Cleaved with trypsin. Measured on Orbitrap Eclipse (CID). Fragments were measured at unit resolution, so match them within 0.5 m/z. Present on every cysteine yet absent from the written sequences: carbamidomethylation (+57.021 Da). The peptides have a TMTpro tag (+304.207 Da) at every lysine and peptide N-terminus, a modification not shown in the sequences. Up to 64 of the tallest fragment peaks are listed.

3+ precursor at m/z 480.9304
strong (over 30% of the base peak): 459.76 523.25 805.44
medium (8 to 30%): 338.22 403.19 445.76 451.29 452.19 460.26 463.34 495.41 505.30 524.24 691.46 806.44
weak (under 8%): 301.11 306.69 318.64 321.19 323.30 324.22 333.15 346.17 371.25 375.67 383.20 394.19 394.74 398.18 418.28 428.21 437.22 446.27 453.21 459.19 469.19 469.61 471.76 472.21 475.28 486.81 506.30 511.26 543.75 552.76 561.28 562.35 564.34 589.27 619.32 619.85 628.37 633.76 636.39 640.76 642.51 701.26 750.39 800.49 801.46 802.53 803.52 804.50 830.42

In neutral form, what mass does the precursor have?
The value is 1439.769 Da, the product of (m/z − 1.00728) and 3.

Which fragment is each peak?
mz,ion
338.22,y2
452.19,y3
523.25,y4
636.39,y5
750.39,y6
505.30,b2
691.46,b4
805.44,b5
403.19,b5(2+)
459.76,b6(2+)
495.41,b7(2+)
453.21,y3 M+1
524.24,y4 M+1
806.44,b5 M+1

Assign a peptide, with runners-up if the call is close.
TVGENIANYR [very high, 99%]

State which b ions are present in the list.
b2, b4, b5, b6 and b7.

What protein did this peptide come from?
L-glutamate gamma-semialdehyde dehydrogenase (KY5_5680, A0A291QGL3), residues 277 to 286.

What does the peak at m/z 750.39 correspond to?
m/z 750.39 is identified as y6, representing the last 6 residues (NIANYR), charge 1+.